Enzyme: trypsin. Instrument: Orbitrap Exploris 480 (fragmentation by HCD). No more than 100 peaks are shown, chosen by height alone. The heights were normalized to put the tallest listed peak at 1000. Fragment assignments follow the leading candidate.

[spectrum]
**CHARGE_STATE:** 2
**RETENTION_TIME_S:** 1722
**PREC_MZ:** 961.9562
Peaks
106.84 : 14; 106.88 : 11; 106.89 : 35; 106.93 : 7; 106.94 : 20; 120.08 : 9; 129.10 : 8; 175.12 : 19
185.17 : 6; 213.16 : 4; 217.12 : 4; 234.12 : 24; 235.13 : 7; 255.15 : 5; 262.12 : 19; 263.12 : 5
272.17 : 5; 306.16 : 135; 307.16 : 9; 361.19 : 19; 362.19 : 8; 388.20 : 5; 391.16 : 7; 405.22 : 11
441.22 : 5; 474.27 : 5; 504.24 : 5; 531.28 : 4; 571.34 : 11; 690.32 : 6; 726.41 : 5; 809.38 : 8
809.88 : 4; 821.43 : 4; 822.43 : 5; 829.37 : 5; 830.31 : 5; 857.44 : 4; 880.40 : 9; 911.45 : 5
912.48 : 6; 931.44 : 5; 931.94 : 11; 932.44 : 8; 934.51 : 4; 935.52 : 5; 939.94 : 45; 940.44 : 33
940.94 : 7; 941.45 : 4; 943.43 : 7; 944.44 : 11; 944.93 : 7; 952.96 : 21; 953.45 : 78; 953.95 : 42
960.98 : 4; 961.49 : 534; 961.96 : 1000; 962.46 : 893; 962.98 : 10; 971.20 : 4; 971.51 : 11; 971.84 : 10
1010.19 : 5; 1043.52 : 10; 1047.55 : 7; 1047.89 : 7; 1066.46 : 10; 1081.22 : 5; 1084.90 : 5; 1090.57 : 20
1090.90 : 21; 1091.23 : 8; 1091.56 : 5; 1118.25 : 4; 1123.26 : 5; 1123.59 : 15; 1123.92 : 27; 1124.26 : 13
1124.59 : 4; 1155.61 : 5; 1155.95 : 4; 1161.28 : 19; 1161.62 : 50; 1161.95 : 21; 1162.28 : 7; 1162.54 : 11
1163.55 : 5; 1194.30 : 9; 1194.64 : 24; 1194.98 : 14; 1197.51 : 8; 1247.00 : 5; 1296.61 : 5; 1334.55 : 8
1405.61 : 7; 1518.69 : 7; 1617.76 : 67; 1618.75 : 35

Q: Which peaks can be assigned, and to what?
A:
immonium F: 120.08
y1: 175.12
y2: 306.16
y2+i: 307.16
b3-NH3: 388.20
b3: 405.22
b5-H2O: 571.34
b6: 726.41
b14^2: 809.38
b14^2+i: 809.88
b7: 857.44
y7: 880.40
precursor-H2O^2: 952.96
precursor-NH3^2: 953.45
precursor-NH3^2+i: 953.95
precursor^2: 961.96
precursor^2+i: 962.46
b9: 1043.52
y9: 1066.46
y10: 1197.51
y12: 1405.61
y13: 1518.69
b14: 1617.76
b14+i: 1618.75

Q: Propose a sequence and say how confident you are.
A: TFRIAHMGELTMNDMR
Confidence: 0.99
Not ruled out: none

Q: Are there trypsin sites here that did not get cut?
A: n = 1; after R3.

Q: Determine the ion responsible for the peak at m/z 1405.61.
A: m/z 1405.61 is due to y12, that is, the last 12 residues (AHMGELTMNDMR), charge 1+.